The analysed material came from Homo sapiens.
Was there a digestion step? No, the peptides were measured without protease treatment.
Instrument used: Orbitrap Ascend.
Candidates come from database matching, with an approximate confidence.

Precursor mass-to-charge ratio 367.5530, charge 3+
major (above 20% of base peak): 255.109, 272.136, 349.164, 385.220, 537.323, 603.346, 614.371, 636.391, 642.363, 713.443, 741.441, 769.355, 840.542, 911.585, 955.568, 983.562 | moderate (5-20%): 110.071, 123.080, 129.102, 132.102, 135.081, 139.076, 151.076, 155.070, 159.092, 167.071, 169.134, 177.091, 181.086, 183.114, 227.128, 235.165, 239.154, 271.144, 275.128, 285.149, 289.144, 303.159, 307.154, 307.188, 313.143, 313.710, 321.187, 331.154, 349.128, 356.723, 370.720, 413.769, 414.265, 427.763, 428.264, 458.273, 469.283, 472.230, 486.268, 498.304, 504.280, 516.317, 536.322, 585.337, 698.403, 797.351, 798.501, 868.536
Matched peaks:
255.109: b2-NH3+
272.136: b2+
385.220: b3+
427.763: b7++
486.268: internal-SRLE
498.304: b4+
516.317: y4+
585.337: b5+
603.346: y5+
713.443: a6+
741.441: b6+
955.568: a8+
983.562: b8+
Call: DRLLSRLEV (99%)
Mods: none
Error: +2.0 ppm
Matched intensity: 40%
Cleavages seen: 7 of 8
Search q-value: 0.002
Neutral mass: 1099.637 Da